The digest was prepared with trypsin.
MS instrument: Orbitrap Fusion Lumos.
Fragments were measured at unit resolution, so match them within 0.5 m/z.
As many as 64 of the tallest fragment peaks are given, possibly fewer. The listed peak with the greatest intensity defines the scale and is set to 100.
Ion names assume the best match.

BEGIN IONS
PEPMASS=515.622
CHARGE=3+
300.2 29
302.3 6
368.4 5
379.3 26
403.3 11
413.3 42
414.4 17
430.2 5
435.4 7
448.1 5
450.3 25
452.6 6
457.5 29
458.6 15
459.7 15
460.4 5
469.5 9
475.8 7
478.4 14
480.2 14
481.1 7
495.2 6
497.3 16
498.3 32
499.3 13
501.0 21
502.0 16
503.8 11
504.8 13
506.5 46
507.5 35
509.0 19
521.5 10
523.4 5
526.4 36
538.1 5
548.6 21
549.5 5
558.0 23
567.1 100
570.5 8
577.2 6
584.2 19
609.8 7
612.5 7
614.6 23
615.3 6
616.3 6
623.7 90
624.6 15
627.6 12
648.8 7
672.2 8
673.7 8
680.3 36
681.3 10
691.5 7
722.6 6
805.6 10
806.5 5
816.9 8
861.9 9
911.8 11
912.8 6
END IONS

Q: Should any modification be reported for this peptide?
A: Yes, the peptide has oxidation on M14.

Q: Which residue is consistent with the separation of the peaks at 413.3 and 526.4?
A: Spacing 113.1 -> leucine or isoleucine (L/I), residue mass 113.1.

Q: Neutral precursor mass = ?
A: 1543.844 Da, obtained as 3 × (m/z − 1.00728).

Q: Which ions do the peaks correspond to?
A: {"300.2": "b3", "379.3": "y3", "403.3": "y8++", "413.3": "b4", "450.3": "y4", "526.4": "b5", "548.6": "b11++", "567.1": "y11++", "584.2": "b12++", "612.5": "b13++", "614.6": "y12-H2O++", "623.7": "y12++", "627.6": "b6", "680.3": "y13++", "691.5": "y7", "805.6": "y8", "806.5": "y8 iso1"}

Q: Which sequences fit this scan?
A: DALLITINGIAAGM[Oxidation]R
Confidence: 0.99
Close rivals: -

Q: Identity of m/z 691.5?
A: What appears at m/z 691.5 is y7, namely the last 7 residues (GIAAGMR), charge 1+.

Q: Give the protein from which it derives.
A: phosphoenolpyruvate carboxylase (SELMODRAFT_148941, D8RQ18), residues 1009 to 1023; it is shared, with other genes numbering 1.

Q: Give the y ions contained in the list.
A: y3, y4, y7, y8, y11, y12 and y13.